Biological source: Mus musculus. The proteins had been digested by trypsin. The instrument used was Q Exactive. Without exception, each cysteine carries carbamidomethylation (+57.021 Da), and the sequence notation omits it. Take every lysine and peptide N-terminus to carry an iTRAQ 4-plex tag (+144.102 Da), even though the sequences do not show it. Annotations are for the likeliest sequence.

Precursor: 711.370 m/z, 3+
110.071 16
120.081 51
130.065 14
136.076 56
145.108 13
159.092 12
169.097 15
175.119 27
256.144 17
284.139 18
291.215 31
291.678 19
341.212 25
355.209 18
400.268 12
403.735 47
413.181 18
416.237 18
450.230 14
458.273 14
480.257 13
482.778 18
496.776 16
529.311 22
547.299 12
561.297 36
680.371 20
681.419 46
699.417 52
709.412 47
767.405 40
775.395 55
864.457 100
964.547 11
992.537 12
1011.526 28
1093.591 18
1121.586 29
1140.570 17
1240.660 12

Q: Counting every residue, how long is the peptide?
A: 17 amino acid residues.

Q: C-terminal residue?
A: Arginine, symbol R.

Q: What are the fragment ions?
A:
y1 +R	175.119
y4 +AFS	480.257
y6 +SL	680.371
y7 +S	767.405
y8 +P	864.457
y9 +F	1011.526
y10 +E	1140.570
b2 +DR	416.237
b5 +PPV	709.412
b5^2	355.209
b6^2 +P	403.735
b7 +W	992.537
b7^2	496.776
b8 +E	1121.586
b8^2	561.297
a5	681.419
a7	964.547
a8	1093.591
int(PW-CO)	256.144
int(PW)	284.139
int(PWE)	413.181
immonium F	120.081
immonium W	159.092
tag ion	145.108

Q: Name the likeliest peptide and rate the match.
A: {"DRPPVPWEFPSSLAFSR": "firm, 99%"}